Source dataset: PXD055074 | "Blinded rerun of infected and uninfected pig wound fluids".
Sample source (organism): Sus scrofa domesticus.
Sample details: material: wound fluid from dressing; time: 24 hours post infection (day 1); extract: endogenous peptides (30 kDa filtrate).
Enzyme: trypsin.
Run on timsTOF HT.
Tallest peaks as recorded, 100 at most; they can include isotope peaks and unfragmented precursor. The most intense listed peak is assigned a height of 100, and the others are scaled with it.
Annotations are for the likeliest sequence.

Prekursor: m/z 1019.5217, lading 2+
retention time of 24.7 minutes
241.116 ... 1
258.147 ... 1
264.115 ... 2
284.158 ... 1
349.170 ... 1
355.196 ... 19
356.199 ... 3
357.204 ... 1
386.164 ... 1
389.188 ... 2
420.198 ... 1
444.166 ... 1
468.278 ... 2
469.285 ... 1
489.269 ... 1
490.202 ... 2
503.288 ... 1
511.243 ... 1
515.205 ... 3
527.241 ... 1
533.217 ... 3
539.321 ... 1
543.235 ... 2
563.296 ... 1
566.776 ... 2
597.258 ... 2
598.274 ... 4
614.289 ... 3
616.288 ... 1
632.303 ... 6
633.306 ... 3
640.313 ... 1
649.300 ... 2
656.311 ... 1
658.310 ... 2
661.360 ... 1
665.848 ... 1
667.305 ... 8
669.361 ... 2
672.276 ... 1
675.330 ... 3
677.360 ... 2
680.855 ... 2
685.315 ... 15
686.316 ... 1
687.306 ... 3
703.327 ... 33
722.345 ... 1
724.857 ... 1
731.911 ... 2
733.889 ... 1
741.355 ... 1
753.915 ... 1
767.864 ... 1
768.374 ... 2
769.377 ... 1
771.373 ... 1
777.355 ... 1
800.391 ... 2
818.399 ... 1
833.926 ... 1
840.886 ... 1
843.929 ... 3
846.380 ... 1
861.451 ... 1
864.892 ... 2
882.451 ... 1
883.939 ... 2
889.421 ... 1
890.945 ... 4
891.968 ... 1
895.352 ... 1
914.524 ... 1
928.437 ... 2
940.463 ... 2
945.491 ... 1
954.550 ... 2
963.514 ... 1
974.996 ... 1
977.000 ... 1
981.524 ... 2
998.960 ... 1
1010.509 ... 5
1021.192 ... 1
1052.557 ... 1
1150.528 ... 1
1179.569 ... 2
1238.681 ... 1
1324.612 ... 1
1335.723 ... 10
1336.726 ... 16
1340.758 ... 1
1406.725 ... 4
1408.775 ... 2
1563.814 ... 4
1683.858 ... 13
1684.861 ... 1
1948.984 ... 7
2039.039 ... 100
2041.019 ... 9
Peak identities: 258.15 y(3) +PAA, 355.20 y(4) +P, 468.28 y(5) +L, 1238.68 y(12), 1335.72 y(13) +P, 1406.73 y(14) +A, 861.45 y(17)^2 +SEV, 533.22 b(6), 703.33 b(8) +VA, 800.39 b(9) +P, 1683.86 b(17), 890.95 b(18)^2 +P, 1948.98 b(20) +PA, 975.00 b(20)^2, 386.16 b(5)-18, 515.21 b(6)-18, 614.29 b(7)-18, 685.32 b(8)-18, 777.36 b(16)-17^2, 833.93 b(17)-17^2, 882.45 b(18)-17^2, 675.33 a(8), 1010.51 precursor-18^2, 356.20 y(4) M+1, 357.20 y(4) M+2, 469.29 y(5) M+1, 686.32 b(8)-18 M+1, 1336.73 y(13) M+1, 1684.86 b(17) M+1
Ranking: {"SAASSEVAPPETDISKLPPAA": "very likely, 90%"}
Molecular formula: C88H144N22O33; Calculated monoisotopic mass: 2037.0266 Da; Error: +1.1 ppm; Intensity explained: 42%; Precursor neutral mass: 2037.029 Da; Specificity: one end was not made by the enzyme